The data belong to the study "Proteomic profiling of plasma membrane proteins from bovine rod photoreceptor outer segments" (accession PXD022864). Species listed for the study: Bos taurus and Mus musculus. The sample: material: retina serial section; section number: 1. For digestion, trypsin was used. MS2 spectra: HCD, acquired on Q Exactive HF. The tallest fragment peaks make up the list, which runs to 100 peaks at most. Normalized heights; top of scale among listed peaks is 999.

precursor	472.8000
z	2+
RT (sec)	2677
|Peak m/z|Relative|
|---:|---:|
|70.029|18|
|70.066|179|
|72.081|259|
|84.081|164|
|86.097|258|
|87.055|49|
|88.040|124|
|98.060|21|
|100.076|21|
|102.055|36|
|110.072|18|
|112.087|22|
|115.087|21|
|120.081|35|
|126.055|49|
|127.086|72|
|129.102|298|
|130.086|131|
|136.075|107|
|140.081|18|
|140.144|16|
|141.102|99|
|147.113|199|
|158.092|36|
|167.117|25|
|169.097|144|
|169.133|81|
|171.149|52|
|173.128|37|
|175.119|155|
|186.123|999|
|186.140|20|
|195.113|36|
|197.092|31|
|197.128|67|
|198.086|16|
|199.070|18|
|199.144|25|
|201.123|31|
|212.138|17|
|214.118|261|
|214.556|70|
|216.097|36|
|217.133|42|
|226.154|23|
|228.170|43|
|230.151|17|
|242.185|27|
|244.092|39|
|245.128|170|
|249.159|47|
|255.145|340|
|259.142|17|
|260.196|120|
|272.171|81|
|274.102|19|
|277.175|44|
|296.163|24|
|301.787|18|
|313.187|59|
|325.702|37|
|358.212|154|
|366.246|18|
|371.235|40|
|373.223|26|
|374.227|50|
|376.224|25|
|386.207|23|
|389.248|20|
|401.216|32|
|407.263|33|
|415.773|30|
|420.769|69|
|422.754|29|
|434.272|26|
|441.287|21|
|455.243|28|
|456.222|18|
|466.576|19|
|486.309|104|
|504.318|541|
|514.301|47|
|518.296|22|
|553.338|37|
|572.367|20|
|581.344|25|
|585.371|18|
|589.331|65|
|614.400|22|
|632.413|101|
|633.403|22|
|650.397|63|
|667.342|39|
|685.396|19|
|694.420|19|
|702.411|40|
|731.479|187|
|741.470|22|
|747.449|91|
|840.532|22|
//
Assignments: y1 at 147.113; y2 at 260.196; y3 at 407.263; y4 at 504.318; y5 at 632.413; y6 at 731.479; y6++ at 366.246; y7++ at 415.773; b2 at 214.118; b3 at 313.187; b4 at 441.287; b6 at 685.396; y1-H2O at 129.102; y1-NH3 at 130.086; y2-H2O at 242.185; y4-H2O at 486.309; b2-NH3 at 197.092; b3-NH3 at 296.163; b4-H2O++ at 212.138; a1 at 87.055; a2 at 186.123; int. VV-CO at 171.149; int. VV at 199.144; int. PF-CO at 217.133; int. KP at 226.154; int. VK at 228.170; int. PF at 245.128; int. PFL at 358.212; int. KPF at 373.223; Imm-P at 70.066; Imm-V at 72.081; Imm-K-NH3 at 84.081; Imm-L/I at 86.097; Imm-F at 120.081
Top hit: NVVKPFLK
Estimated confidence: 99%
Other candidates: n/a
Mass error: -0.0 ppm; Backbone bonds with an ion: 7 of 7; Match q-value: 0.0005; Precursor neutral mass: 943.585 Da; Order not shown by the fragments: none